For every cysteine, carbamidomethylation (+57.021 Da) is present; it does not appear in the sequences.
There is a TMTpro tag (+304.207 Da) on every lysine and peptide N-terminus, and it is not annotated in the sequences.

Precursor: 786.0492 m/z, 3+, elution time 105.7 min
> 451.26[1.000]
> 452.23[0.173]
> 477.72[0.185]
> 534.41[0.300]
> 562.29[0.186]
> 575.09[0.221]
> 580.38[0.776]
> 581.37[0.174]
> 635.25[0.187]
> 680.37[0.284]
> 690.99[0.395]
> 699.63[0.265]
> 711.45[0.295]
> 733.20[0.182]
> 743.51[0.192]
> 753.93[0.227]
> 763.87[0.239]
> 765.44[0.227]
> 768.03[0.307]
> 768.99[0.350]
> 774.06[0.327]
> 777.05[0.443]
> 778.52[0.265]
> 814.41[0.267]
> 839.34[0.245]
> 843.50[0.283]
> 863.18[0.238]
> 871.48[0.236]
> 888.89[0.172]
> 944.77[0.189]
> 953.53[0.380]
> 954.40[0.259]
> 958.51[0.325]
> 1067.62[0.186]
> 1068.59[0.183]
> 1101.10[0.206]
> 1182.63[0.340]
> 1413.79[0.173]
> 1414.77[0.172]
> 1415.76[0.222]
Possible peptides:
  AGEGTYALDSESCMEK, 0.99
Modified residues: only the fixed ones
Monoisotopic mass: 2355.1220 Da
Precursor error: +1.6 ppm
Share of listed intensity explained: 50%
Protein: Pescadillo homolog (PES1, O00541)
Location: 260-275
Species: Homo sapiens
Neutral mass: 2355.126 Da
Order not shown by the fragments: A1-E3, G4-L8
Peak labels: 451.26 is y1+ | 580.38 is y2+ | 690.99 is b11-H2O++ | 953.53 is b15++ | 1182.63 is b9+ | 958.51 is y5+ | 534.41 is b8++ or a3+ | 711.45 is y3+ | 814.41 is b13-H2O++ | 871.48 is y4+ | 743.51 is b12++ | 635.25 is b10++ | 1067.62 is b8+ | 562.29 is b3+ | 581.37 is y2+ isotope | 452.23 is y1+ isotope | 888.89 is b14++

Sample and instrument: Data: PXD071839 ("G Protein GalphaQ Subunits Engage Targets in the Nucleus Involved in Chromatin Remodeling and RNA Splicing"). Species sampled: Homo sapiens. Experimental condition: strain: HEK293A; material: cells; extract: streptavidin pulldown of biotinylated proteins; multiplexed conditions: Galphaq(Q209L)-TurboID, Galphaq(wild type)-TurboID, TurboID-CaaX control. The peptides result from digestion with trypsin. The measurements used Orbitrap Fusion as the mass spectrometer and CID for fragmentation. Low-resolution MS/MS; allow 0.5 m/z on fragment masses.